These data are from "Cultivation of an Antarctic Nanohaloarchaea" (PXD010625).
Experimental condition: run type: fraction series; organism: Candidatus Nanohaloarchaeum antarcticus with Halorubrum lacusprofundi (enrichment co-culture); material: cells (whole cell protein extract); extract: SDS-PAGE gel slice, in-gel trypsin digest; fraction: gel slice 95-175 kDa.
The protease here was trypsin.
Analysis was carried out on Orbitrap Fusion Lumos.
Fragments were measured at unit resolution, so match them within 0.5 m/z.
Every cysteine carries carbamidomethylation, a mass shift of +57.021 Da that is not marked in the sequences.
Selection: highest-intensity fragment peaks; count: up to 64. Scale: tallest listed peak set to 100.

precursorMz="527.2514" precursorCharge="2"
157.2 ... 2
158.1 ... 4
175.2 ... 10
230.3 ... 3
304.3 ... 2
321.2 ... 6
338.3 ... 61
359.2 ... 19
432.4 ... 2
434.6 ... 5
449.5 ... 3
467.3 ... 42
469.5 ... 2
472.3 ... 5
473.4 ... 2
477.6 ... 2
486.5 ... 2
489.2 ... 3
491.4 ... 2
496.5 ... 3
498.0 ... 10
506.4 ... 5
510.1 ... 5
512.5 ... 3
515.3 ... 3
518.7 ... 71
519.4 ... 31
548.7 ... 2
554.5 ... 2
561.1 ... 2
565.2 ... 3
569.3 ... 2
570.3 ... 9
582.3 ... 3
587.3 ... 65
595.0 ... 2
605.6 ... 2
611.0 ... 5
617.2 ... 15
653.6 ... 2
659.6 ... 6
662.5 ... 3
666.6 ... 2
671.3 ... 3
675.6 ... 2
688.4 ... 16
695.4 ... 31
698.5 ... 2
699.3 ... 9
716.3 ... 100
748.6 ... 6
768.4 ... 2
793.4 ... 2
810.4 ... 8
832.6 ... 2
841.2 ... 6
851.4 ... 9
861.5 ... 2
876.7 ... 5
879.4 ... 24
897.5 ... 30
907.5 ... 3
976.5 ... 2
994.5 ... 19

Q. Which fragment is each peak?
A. y1-H2O 157.2; y1-NH3 158.1; y1 175.2; y2-NH3 321.2; y2 338.3; b3 359.2; y3 467.3; b4 472.3; b4 iso1 473.4; p-H2O²⁺ 518.7; y4-NH3 565.2; b5-H2O 569.3; b5-NH3 570.3; y4 582.3; b5 587.3; a6 688.4; y5 695.4; b6-H2O 698.5; b6-NH3 699.3; b6 716.3; y6-NH3 793.4; y6 810.4; a7 851.4; b7-H2O 861.5; b7 879.4; y7 897.5

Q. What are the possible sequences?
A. {"RSDLDEYR": 0.99}